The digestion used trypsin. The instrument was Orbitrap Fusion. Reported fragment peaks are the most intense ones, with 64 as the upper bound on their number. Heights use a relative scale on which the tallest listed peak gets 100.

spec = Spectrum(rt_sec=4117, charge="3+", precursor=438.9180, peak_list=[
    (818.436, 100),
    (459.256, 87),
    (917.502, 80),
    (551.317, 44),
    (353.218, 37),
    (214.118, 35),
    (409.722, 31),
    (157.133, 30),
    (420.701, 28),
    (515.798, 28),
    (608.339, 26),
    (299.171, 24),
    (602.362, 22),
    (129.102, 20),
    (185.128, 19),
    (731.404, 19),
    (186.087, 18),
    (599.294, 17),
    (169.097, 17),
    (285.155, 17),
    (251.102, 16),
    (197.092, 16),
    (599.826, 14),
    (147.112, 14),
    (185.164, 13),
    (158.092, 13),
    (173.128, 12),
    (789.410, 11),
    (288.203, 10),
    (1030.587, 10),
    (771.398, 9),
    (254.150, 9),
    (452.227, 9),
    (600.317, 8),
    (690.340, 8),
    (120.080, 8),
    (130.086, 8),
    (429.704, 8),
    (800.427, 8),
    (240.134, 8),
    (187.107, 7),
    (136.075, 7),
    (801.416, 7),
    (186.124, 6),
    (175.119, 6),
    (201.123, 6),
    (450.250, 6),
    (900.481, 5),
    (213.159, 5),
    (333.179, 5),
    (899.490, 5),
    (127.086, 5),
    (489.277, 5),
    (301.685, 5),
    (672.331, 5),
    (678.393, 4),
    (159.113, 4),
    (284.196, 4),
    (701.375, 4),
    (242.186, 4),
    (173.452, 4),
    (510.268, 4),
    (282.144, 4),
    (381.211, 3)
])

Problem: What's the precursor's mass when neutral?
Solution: 1313.732 Da, calculated as (m/z − 1.00728) × 3.

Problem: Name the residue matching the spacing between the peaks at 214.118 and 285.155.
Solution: Gap 71.037: alanine (A), residue mass 71.037.

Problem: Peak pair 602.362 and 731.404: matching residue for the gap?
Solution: The match is glutamate (E): gap 129.042, residue mass 129.043.

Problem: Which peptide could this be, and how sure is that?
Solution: VNAIVSELRGEK - 99%

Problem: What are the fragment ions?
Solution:
mz,ion
129.10,y1-H2O
130.09,y1-NH3
147.11,y1
157.13,internal-AI-CO
158.09,internal-NA-CO
159.11,internal-VS-CO
169.10,internal-VS-H2O
185.13,internal-AI
185.16,internal-IV-CO
186.09,internal-NA
186.12,a2
187.11,internal-VS
197.09,b2-NH3
213.16,internal-IV
214.12,b2
284.20,internal-AIV
285.16,b3
299.17,internal-NAI
301.69,y5^2
333.18,y3
381.21,b4-NH3
409.72,y7^2
450.25,y8-H2O^2
459.26,y8^2
489.28,y4
515.80,y9^2
551.32,y10^2
599.83,y11-NH3^2
602.36,y5
608.34,y11^2
731.40,y6
800.43,y7-H2O
801.42,y7-NH3
818.44,y7
899.49,y8-H2O
900.48,y8-NH3
917.50,y8
1030.59,y9